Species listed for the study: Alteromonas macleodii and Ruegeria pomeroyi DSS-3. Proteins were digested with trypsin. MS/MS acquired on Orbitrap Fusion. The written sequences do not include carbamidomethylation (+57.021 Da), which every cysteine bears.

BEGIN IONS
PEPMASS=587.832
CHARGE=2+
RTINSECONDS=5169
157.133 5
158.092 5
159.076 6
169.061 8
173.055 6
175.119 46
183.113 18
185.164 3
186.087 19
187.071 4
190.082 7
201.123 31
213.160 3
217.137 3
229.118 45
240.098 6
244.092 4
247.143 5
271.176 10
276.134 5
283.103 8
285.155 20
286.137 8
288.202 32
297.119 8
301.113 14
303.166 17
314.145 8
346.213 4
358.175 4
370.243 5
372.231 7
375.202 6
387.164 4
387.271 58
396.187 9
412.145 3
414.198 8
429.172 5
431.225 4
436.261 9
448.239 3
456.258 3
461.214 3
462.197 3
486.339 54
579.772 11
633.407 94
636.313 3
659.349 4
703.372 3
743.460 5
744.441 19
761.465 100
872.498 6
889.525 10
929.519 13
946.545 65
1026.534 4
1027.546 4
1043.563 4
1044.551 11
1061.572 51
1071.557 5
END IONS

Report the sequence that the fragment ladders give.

The 2+ precursor at m/z 587.832 corresponds to a neutral mass of 1173.649 Da.

y ions read from the C-terminal end; the starting point is water plus a proton (19.018):
y1 175.119: +156.101 = R
y2 288.202: +113.083 = L/I
y3 387.271: +99.069 = V
y4 486.339: +99.068 = V
y5 633.407: +147.068 = F
y6 761.465: +128.058 = Q
y7 889.525: +128.060 = Q
y8 946.545: +57.020 = G
y9 1061.572: +115.027 = D
From the last y ion up to MH+: 113.08 = L/I

The b series is read from the N-terminus and starts from a proton (1.007):
b2 229.118: +228.111 = a gap, perhaps D + L/I, or E + V, or M + P
b3 286.137: +57.019 = G
b4 414.198: +128.061 = Q

Result: LDGQQFVVIR, 1173.651 Da (calculated). The steps do not tell L from I, so the letters chosen there are not shown by the ladders.

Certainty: 99%
Peaks accounted for: 761.47 y(6); 633.41 y(5); 946.55 y(8); 387.27 y(3); 486.34 y(4); 1061.57 y(9); 175.12 y(1); 229.12 b(2); 288.20 y(2); 201.12 a(2); 744.44 y(6)-NH3; 186.09 internal GQ; 301.11 internal DGQ; 929.52 y(8)-NH3; 1044.55 y(9)-NH3; 889.53 y(7); 271.18 y(2)-NH3; 396.19 b(4)-H2O; 414.20 b(4); 286.14 b(3); 314.15 internal GQQ; 872.50 y(7)-NH3; 375.20 internal QFV; 173.06 internal DG; 247.14 internal FV; 429.17 internal DGQQ; 158.09 y(1)-NH3; 276.13 internal QF; 370.24 y(3)-NH3; 1043.56 y(9)-H2O; 346.21 internal FVV; 461.21 internal GQQF; 185.16 internal VI-CO; 213.16 internal VI